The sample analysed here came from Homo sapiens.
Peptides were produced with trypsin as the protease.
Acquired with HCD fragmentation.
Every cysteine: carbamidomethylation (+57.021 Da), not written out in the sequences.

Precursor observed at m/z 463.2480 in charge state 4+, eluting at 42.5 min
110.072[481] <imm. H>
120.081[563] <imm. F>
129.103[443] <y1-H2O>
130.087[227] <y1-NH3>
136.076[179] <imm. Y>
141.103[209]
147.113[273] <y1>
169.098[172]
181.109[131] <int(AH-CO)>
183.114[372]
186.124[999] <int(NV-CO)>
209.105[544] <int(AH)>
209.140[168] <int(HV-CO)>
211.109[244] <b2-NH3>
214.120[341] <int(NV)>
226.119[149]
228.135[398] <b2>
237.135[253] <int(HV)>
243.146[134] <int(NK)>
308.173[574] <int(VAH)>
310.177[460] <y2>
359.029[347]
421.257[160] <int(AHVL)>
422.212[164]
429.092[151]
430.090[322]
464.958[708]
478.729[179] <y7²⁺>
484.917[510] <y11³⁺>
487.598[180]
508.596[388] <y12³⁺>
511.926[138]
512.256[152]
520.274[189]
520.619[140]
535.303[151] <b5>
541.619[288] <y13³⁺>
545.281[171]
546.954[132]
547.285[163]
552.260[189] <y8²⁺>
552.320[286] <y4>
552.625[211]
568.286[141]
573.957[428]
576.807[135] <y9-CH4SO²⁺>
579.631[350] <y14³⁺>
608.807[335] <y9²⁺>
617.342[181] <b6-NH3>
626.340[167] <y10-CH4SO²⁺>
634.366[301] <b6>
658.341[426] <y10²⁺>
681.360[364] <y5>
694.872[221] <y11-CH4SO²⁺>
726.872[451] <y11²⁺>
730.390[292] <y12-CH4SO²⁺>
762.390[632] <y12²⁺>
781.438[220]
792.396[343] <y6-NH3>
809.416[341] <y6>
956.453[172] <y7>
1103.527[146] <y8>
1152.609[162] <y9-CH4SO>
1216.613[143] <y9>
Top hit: LNVAHVLFM[Oxidation]QENKYK
Est. probability: 0.99
Other possibilities: nothing close
Modified residues: oxidation on M9; Formula: C84H132N22O23S; Precursor error: +3.9 ppm; Intensity explained: 74%; Bond coverage: 13 of 14; Observed mass: 1848.963 Da